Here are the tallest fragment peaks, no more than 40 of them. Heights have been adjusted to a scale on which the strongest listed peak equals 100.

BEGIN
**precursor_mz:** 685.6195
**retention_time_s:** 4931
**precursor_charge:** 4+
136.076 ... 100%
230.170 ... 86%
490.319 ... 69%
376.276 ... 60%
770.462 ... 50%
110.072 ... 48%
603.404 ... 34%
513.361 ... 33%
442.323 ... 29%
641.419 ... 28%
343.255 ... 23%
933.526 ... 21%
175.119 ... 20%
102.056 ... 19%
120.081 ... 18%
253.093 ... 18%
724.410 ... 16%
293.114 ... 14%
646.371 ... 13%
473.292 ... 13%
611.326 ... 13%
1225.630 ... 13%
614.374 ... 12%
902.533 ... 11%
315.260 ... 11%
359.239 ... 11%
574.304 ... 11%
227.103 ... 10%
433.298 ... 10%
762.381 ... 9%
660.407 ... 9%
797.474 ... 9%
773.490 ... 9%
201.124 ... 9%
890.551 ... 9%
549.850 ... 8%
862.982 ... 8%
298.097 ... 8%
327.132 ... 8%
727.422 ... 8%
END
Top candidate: [+229.1629]-LVAQEYYEVLDHC[+57.0215]SSILNK[+229.1629]
Estimated probability: 0.99
Mods: a TMT 6/10/11-plex tag on the N-terminus, carbamidomethylation on C13 and a TMT 6/10/11-plex tag on K19 | Chemical formula: C117[13C]8H197N27[15N]2O37S | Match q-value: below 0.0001 | From protein: AH receptor-interacting protein (Aip, O08915) | Organism: Mus musculus | Residues whose order the peaks leave open: Y7-E8, V9-C13, S14-I16
Matched peaks: 102.056 -> immonium E, 110.072 -> immonium H, 136.076 -> immonium Y, 201.124 -> SI internal, 230.170 -> intact tag, 253.093 -> DH internal, 293.114 -> EY internal, 298.097 -> HC[+57.0215] internal, 315.260 -> a1, 327.132 -> YY internal, 343.255 -> b1, 376.276 -> y1, 442.323 -> b2, 473.292 -> y2-NH3, 490.319 -> y2, 513.361 -> b3, 603.404 -> y3, 641.419 -> b4, 770.462 -> b5, 890.551 -> y6, 933.526 -> b6, 1225.630 -> b8

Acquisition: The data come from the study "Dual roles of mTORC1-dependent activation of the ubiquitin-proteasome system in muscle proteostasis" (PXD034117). This sample is of Mus musculus origin. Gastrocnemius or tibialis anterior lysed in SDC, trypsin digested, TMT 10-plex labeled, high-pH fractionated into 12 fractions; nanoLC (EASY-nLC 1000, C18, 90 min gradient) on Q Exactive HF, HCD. Conditions of this sample: material: skeletal muscle. Digestion of the proteins employed trypsin. Data were collected on Q Exactive HF.